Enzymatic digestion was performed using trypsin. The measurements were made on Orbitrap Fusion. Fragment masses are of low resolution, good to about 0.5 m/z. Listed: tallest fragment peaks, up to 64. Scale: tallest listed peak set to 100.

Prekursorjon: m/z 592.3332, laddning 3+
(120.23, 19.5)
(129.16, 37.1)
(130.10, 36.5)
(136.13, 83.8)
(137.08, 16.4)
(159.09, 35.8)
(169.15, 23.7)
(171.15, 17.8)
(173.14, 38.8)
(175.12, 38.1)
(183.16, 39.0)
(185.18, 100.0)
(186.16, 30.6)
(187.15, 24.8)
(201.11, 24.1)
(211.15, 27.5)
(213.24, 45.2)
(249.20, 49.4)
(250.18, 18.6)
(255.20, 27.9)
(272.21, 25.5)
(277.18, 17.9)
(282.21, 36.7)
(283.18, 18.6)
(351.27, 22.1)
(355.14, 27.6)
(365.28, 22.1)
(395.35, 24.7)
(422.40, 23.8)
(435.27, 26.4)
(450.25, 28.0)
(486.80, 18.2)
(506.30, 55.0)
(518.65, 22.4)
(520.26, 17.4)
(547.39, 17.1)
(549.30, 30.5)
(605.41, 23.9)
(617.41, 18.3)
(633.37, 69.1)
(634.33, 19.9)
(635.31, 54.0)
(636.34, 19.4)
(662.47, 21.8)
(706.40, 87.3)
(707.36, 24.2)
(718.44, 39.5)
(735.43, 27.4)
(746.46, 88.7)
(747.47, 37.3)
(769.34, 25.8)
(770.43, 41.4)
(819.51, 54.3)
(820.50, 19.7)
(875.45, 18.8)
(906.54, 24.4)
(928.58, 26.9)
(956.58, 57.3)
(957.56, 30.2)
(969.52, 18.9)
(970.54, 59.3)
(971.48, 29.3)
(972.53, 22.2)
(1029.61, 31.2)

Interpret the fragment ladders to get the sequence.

The 3+ precursor ion, m/z 592.3332, has neutral mass 1773.978 Da.

For the y series, read from the C-terminus and start from water plus a proton (19.018):
y1 175.12: +156.10 = R
y2 272.21: +97.09 = P
y3 435.27: +163.06 = Y
y4 506.30: +71.03 = A
y5 635.31: +129.01 = E
y6 706.40: +71.09 = A
y7 819.51: +113.11 = L/I
y9 1029.61: +210.10 = a gap consistent with L/I + P
Taking the last y ion from MH+ leaves 745.38 = a stretch that the mass alone does not identify

b ions: N-terminus first, starting mass one proton (1.007):
b ion 520.26: +519.25 = a stretch that the mass alone does not identify
b ion 633.37: +113.11 = L/I
b ion 746.46: +113.09 = L/I
b ion 956.58: +210.12 = a gap consistent with L/I + P

These steps get as far as [519.25]LL[210.12]LAEAYPR, leaving the gaps open. Each L may be isoleucine.

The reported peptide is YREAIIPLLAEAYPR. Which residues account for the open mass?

519.25 = YREA (calculated 519.244)
210.12 = PL (calculated 210.137)
Calculated mass 1773.978 Da; observed 1773.978 Da.

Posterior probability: 99%
Fragment annotation: 136.13 is Y immonium, 175.12 is y(1), 255.20 is y(2)-NH3, 272.21 is y(2), 422.40 is b(7) 2+, 435.27 is y(3), 506.30 is y(4), 520.26 is b(4), 605.41 is a(5), 617.41 is y(5)-H2O, 633.37 is b(5), 634.33 is b(5) iso1, 635.31 is y(5), 636.34 is y(5) iso1, 706.40 is y(6), 707.36 is y(6) iso1, 746.46 is b(6), 747.47 is b(6) iso1, 819.51 is y(7), 820.50 is y(7) iso1, 956.58 is b(8), 957.56 is b(8) iso1, 1029.61 is y(9)